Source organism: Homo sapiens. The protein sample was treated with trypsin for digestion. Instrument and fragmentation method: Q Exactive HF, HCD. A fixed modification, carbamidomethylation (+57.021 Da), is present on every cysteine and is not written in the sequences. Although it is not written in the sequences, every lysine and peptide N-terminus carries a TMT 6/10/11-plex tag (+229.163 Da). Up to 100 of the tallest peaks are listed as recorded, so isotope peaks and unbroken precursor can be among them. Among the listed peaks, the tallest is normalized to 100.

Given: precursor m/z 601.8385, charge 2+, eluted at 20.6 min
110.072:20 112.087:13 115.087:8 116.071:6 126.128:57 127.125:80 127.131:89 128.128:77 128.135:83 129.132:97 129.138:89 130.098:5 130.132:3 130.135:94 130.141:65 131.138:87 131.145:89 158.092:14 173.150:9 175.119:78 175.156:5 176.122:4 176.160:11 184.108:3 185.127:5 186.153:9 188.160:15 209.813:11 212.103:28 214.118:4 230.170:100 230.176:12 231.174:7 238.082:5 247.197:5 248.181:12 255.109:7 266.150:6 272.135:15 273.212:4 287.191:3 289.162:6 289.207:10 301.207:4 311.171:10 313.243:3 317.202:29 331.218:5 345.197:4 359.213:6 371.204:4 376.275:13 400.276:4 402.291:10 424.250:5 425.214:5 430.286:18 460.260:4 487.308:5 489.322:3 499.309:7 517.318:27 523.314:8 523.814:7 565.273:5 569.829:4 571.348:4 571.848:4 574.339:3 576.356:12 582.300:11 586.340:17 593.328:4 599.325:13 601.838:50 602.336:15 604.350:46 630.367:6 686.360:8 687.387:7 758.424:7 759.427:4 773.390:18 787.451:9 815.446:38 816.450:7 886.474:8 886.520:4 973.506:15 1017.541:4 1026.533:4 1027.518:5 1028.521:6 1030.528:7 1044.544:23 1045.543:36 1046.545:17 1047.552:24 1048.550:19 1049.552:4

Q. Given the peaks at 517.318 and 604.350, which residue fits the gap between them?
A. A difference of 87.032 is observed; it matches serine (S), residue mass 87.032.

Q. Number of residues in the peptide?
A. 9 amino acid residues.

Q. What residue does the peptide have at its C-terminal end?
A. R (arginine).

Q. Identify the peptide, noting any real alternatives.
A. SISSPNVNR, probability 99%

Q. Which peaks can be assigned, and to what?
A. [(112.087, "immonium R-NH3"), (126.128, "reporter"), (127.125, "reporter"), (127.131, "reporter"), (128.128, "reporter"), (128.135, "reporter"), (129.132, "reporter"), (129.138, "reporter"), (130.132, "reporter"), (130.135, "reporter"), (130.141, "reporter"), (131.138, "reporter"), (131.145, "reporter"), (158.092, "y1-NH3"), (175.119, "y1"), (176.122, "y1 isotope"), (230.170, "intact tag"), (231.174, "intact tag isotope"), (272.135, "y2-NH3"), (289.162, "y2"), (289.207, "a1"), (311.171, "internal PNV"), (317.202, "b1"), (371.204, "y3-NH3"), (402.291, "a2"), (425.214, "internal PNVN"), (430.286, "b2"), (489.322, "a3"), (499.309, "b3-H2O"), (517.318, "b3"), (576.356, "a4"), (582.300, "y5-NH3"), (586.340, "b4-H2O"), (593.328, "precursor-NH3++"), (599.325, "y5"), (601.838, "precursor++"), (602.336, "precursor++ isotope"), (604.350, "b4"), (686.360, "y6"), (773.390, "y7"), (787.451, "a6"), (815.446, "b6"), (816.450, "b6 isotope"), (886.474, "y8")]

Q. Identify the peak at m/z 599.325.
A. m/z 599.325 is due to y5, that is, the last 5 residues (PNVNR), charge 1+.

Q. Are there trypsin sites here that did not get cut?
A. The peptide contains none.

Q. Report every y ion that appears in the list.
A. y1, y2, y5, y6, y7 and y8.